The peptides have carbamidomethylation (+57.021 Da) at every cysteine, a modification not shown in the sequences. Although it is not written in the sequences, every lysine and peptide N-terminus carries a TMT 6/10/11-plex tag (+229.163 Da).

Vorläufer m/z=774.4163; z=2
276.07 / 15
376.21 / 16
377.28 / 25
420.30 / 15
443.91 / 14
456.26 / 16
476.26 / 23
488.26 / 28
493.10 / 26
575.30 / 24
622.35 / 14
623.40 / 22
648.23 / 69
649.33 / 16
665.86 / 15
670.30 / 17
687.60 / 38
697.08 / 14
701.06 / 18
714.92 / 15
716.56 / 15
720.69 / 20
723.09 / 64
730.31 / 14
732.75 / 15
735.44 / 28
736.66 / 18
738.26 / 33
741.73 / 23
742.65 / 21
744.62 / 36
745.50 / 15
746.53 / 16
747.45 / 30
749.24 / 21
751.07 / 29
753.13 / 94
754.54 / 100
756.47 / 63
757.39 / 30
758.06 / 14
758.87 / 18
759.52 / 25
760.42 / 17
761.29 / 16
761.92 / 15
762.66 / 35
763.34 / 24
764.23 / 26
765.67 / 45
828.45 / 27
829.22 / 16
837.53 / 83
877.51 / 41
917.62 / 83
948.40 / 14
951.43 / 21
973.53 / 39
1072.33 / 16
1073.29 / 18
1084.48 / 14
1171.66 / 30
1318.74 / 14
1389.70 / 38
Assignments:
973.53,y8
1072.33,y9 +V
1171.66,y10 +V
377.28,b1 +F
476.26,b2 +V
575.30,b3 +V
738.26,b4 +Y
951.43,b6 +NV
765.67,p-H2O 2+
Hits:
- FVVYNVYMAGR - strong
Modified residues: only the fixed ones | Molecular formula: C70[13C]4H111N16[15N]O17S | Theoretical neutral mass: 1546.8169 Da | Mass error: +0.7 ppm | Share of listed intensity explained: 14% | Backbone bonds with an ion: 5 of 10 | Source protein: Sorting nexin-27 (SNX27, Q96L92) | Residues: 180-190 | Neutral mass: 1546.818 Da

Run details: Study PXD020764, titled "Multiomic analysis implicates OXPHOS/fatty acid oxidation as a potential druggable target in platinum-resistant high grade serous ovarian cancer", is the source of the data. The analysed material came from Homo sapiens. Experimental condition: material: cells; health: high grade serous ovarian cancer; extract: acetyl-lysine peptide enrichment (acetylome); multiplexed conditions: cell line pairs (platinum-sensitive and resistant), carboplatin 8 h, 24 h or vehicle, plus bridge channel. Digestion of the proteins employed trypsin. Instrument: Orbitrap Fusion, CID. Expect fragment mass errors of up to 0.5 m/z.